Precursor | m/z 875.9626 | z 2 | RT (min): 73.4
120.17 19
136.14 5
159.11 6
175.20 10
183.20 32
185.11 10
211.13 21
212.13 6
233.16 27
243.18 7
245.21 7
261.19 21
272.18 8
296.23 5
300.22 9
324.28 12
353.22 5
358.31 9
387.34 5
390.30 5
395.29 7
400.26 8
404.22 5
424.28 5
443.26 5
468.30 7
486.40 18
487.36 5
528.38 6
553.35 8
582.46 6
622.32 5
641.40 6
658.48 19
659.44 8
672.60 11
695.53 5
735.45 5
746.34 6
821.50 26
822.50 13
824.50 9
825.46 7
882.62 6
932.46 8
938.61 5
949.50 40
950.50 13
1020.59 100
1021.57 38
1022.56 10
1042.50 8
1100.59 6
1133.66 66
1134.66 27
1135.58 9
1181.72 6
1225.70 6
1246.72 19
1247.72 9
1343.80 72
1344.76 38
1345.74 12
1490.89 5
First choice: EMFPIIAQYGDVLVR (99%)
Elemental formula: C81H127N19O22S
Monoisotopic mass: 1749.9124 Da
Precursor error: -1.0 ppm
Matched intensity: 69%
Measured neutral mass: 1749.911 Da
Peak assignments:
175.20 → y1+
387.34 → y3+
486.40 → y4+
658.48 → y6+
821.50 → y7+
949.50 → y8+
1020.59 → y9+
1133.66 → y10+
1246.72 → y11+
1343.80 → y12+
672.60 → y12++
1490.89 → y13+
261.19 → b2+
468.30 → y4-H2O+
641.40 → y6-NH3+
932.46 → y8-NH3+
243.18 → b2-H2O+
390.30 → b3-H2O+
233.16 → a2+
120.17 → immonium F
136.14 → immonium Y
659.44 → y6+ 13C
822.50 → y7+ 13C
950.50 → y8+ 13C
1021.57 → y9+ 13C
1134.66 → y10+ 13C
1247.72 → y11+ 13C
1344.76 → y12+ 13C

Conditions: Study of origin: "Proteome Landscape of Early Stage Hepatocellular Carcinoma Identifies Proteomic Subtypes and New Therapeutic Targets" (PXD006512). Biological source: Homo sapiens. Cleaved with trypsin. How were the spectra acquired? On Orbitrap Fusion, using HCD. The fragment scans are low resolution (about ±0.5 m/z).